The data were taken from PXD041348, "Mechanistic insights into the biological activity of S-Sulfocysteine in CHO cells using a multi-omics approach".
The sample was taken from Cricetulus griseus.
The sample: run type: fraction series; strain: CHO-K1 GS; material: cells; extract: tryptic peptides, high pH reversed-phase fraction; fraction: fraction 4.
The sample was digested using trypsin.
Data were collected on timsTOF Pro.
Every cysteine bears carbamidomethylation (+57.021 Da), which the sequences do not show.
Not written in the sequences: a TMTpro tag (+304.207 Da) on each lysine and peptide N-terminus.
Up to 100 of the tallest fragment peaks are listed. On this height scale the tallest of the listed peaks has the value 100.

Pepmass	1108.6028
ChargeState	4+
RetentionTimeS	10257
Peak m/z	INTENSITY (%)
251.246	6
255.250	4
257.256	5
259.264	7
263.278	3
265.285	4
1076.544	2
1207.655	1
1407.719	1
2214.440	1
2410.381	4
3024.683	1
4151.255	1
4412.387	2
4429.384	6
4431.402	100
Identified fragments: [(1076.544, "b9-H2O+"), (1207.655, "b10+"), (1407.719, "b12+"), (2410.381, "y18+"), (3024.683, "y23+"), (4151.255, "b33+"), (4431.402, "parent+")]
Rank 1: DGSASGTTLLEALDCILPPTRPTDKPLRLPLQDVY (confidence 60%)
Measured neutral mass: 4430.382 Da